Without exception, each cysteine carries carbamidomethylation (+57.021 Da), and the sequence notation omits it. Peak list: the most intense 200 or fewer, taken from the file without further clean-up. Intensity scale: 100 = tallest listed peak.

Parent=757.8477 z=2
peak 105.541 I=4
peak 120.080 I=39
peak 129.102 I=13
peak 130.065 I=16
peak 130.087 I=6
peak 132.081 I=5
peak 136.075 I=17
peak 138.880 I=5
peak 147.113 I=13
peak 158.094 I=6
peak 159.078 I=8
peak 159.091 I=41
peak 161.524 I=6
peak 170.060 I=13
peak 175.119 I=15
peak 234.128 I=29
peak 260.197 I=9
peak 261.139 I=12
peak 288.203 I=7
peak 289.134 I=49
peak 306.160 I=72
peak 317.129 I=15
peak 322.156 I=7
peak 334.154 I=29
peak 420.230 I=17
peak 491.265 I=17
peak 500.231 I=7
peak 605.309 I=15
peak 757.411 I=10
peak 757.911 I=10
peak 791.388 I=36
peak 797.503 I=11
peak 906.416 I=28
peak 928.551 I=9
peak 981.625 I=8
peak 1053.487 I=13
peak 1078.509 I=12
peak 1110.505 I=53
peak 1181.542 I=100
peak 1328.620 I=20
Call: WFAGFDWNACLK
How sure: very strong, 99%
Modified residues: only the fixed ones
Calculated mass: 1513.6813 Da
Precursor mass error: -0.3 ppm
Intensity explained: 65%
Cleavages seen: 11 of 11
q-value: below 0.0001
Protein match: AGC kinase (TGME49_226030, A0A125YVN4)
Location: 289-300
Species: Toxoplasma gondii
Fragment annotation: 120.08 (F immonium); 129.10 (y1-H2O); 130.09 (y1-NH3); 147.11 (y1); 159.09 (W immonium); 260.20 (y2); 306.16 (a2); 334.15 (b2); 420.23 (y3); 491.27 (y4); 605.31 (y5); 791.39 (y6); 906.42 (y7); 1053.49 (y8); 1110.51 (y9); 1181.54 (y10); 1328.62 (y11)

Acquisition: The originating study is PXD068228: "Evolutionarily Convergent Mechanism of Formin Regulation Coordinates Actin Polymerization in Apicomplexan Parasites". Origin (species): Toxoplasma gondii ME49. Bead-bound proteins boiled in reducing buffer, partly separated on 12% Bis-Tris gel, Coomassie-stained, excised, reduced, alkylated, trypsin-digested in gel; 2 h C18 nanoLC on Orbitrap Eclipse, data-dependent HCD MS2. Recorded for this sample: strain: ME49; extract: in-gel tryptic digest. Cleaved with trypsin. Tandem mass spectra were obtained on Orbitrap Eclipse.